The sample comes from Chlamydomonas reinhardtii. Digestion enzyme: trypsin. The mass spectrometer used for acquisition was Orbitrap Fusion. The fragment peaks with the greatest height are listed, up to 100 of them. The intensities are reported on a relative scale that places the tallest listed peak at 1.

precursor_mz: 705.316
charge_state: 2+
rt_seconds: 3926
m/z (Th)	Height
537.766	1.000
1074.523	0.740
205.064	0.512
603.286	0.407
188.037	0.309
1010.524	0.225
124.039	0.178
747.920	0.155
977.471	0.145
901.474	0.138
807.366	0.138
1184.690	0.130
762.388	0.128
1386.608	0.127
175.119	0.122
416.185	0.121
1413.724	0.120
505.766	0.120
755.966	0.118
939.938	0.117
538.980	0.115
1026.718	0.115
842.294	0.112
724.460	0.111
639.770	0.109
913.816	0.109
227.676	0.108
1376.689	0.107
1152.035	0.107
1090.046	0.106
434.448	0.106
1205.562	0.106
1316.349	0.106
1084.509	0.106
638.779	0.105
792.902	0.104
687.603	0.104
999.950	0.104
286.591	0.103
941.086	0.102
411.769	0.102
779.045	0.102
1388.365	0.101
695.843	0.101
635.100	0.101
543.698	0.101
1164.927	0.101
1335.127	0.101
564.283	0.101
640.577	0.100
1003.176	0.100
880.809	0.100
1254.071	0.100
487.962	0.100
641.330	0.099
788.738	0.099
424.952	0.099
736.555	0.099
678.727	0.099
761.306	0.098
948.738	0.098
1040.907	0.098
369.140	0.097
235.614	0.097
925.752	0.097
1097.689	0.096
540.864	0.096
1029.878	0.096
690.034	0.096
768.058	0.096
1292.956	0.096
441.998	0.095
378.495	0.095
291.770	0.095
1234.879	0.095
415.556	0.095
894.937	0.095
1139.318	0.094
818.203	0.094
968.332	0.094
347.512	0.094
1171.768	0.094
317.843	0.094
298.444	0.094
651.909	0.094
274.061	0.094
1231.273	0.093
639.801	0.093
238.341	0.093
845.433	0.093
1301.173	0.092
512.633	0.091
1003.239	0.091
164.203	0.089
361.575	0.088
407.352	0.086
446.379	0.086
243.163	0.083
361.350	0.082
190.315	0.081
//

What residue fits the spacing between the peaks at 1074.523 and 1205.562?
The gap is 131.039, which matches methionine (M), residue mass 131.040.

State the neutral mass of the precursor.
Neutral mass: 1408.617 Da; formula: (m/z − 1.00728) × 2.

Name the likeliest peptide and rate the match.
GM[+15.9949]MPGIQDM[+15.9949]LER
Assignment confidence: 99%

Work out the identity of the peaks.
[(175.119, "y1"), (205.064, "b2"), (505.766, "y9-CH4SO^2"), (537.766, "y9^2"), (564.283, "y4"), (603.286, "y10^2"), (807.366, "y6"), (977.471, "y8"), (1010.524, "y9-CH4SO"), (1074.523, "y9"), (1205.562, "y10")]

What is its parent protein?
Ferredoxin--NADP reductase, chloroplastic (PETH, P53991), residues 316 to 327; the same sequence is also encoded elsewhere (other genes: 3).

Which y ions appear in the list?
y1, y4, y6, y8, y9 and y10.